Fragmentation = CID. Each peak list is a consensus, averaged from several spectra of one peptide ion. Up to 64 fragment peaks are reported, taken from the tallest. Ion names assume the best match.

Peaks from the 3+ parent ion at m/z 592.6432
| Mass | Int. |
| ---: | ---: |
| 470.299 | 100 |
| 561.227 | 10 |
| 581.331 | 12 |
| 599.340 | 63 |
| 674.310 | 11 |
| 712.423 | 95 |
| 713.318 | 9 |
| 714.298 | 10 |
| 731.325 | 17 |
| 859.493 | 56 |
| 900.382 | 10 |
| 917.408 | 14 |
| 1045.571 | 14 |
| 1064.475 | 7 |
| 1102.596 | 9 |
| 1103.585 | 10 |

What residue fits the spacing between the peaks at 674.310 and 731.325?
The residue mass of glycine (G) is 57.021, which matches the gap of 57.015.

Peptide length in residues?
15 residues long.

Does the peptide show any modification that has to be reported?
The answer is no.

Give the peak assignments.
y4 = 470.30, y5 = 599.34, y6 = 712.42, y7 = 859.49, y8 = 1045.57, y9 = 1102.60, b5 = 561.23, b6 = 674.31, b7 = 731.33, b8 = 917.41, b9 = 1064.48, y5-H2O = 581.33, b7-H2O = 713.32, b7-NH3 = 714.30, b8-NH3 = 900.38, y9 iso1 = 1103.59

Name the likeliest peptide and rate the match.
SMDINLGWFLEPVVR
Chance of being right: 99%

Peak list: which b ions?
b5, b6, b7, b8 and b9.

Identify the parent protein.
4-hydroxy-7-methoxy-3-oxo-3,4-dihydro-2H-1,4-benzoxazin-2-yl glucoside beta-D-glucosidase 2, chloroplastic (GLU2, Q41761), residues 332 to 346.